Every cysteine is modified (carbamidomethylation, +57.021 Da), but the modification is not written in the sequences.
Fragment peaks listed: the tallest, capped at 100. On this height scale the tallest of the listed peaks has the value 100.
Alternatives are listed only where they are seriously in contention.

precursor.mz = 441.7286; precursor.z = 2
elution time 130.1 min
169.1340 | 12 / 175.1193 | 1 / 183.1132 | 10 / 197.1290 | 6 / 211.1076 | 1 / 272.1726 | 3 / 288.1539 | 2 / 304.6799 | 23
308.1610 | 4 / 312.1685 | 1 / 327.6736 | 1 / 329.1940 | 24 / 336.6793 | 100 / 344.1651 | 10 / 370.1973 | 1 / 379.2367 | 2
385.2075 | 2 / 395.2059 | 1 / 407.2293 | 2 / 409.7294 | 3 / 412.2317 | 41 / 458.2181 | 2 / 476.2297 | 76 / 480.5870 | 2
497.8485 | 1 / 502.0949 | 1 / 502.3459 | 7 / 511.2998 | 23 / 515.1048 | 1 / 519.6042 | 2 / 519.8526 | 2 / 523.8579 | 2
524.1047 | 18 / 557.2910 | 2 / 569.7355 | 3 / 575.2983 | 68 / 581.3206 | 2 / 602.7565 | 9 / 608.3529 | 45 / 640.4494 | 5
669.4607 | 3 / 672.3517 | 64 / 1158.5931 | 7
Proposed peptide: [Gln->pyro-Glu]-QVPVM[Oxidation]GPR (confidence 99%)
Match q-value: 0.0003
From protein: Uncharacterized protein (LOC112286609, A9SL09)
Protein positions: 130-137
Assignments: int(VP-CO) (169.1340); y1+ (175.1193); a2+ (183.1132); int(VP) (197.1290); b2+ (211.1076); y2+ (272.1726); y5++ (288.1539); y6-CH4SO++ (304.6799); b3+ (308.1610); y3-NH3+ (312.1685); y3+ (329.1940); y6++ (336.6793); int(PVM[Oxidation]) (344.1651); a4+ (379.2367); b4+ (407.2293); p-CH4SO++ (409.7294); y4-CH4SO+ (412.2317); y4-H2O+ (458.2181); y4+ (476.2297); y5-CH4SO+ (511.2998); y5+ (575.2983); y6-CH4SO+ (608.3529); y6+ (672.3517)

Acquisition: Sample species: Physcomitrium patens. Enzyme: trypsin. Note that the instrument was LTQ Orbitrap Velos.